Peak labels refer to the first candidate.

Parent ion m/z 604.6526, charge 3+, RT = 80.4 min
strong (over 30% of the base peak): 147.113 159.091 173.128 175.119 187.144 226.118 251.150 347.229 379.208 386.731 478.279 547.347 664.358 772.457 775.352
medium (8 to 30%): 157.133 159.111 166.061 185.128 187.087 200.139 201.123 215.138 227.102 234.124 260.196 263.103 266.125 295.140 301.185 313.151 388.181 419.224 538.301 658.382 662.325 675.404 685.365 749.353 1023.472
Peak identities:
m/z 147.113: y1
m/z 260.196: y2
m/z 347.229: y3
m/z 547.347: y5
m/z 675.404: y6
m/z 772.457: y7
m/z 386.731: y7^2+
m/z 251.150: b2
m/z 379.208: b3
m/z 478.279: b4
m/z 664.358: b5
m/z 658.382: y6-NH3
m/z 1023.472: b8-NH3
m/z 173.128: int(SI-CO)
m/z 201.123: int(SI)
m/z 226.118: int(PQ)
m/z 263.103: int(FD)
m/z 266.125: int(HQ)
m/z 295.140: int(PQS-H2O)
m/z 313.151: int(PQS)
m/z 159.091: immonium W
Candidates, best first:
1. IHQVWFDNPQSISLK (confidence 99%)
Modifications: none
Elemental formula: C84H126N22O23
Intensity explained: 68%
Bonds covered: 10 of 14
Protein: Di-N-acetylchitobiase (CTBS, F6TSN2)
Protein's organism: Equus caballus
Observed mass: 1810.936 Da
Stretches of unproven order: I1-H2, F6-N8, S11-I12

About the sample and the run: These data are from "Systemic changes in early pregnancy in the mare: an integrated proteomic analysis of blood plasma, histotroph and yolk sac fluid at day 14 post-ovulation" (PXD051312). This sample is of Equus caballus origin. The protease here was trypsin. For these spectra the fragmentation method was HCD.